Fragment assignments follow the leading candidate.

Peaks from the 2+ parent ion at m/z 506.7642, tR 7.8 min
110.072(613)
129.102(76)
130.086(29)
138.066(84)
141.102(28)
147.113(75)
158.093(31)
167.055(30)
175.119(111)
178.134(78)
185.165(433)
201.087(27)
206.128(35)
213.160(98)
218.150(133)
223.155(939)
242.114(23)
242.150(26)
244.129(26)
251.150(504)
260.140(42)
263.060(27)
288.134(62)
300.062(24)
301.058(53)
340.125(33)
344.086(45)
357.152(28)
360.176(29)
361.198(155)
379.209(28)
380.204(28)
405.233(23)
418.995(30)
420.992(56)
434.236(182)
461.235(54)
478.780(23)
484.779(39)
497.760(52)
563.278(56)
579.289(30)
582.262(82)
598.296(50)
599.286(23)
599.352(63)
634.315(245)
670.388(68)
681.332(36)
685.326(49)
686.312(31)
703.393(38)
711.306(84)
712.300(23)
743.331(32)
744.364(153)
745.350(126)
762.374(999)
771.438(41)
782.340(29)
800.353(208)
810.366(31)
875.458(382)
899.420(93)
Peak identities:
762.374,y7
223.155,a2
110.072,H immonium
251.150,b2
875.458,y8
634.315,y6
434.236,y4
361.198,b3-H2O
744.364,y7-H2O
745.350,y7-NH3
175.119,y1
563.278,y5
497.760,precursor-H2O 2+
158.093,y1-NH3
579.289,b5
360.176,b7-H2O 2+
379.209,b3
201.087,int. AE
242.150,int. IQ
Top hit: HIQAETGTR (near certain)
Monoisotopic mass: 1011.5098 Da
Error: +4.0 ppm
Intensity explained: 63%
Cleavages seen: 6 of 8
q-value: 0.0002
Source protein: Predicted RNA-binding protein, contains KH domains (A0A0F7SUE3)
Location: 232-240
Taxon: Phaffia rhodozyma
Precursor neutral mass: 1011.514 Da

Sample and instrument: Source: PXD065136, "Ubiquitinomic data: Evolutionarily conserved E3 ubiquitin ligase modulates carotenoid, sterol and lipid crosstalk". The sample material stems from Phaffia rhodozyma. The peptides come from proteins digested with trypsin. For these measurements the instrument was Q Exactive HF-X and fragmentation was done by HCD.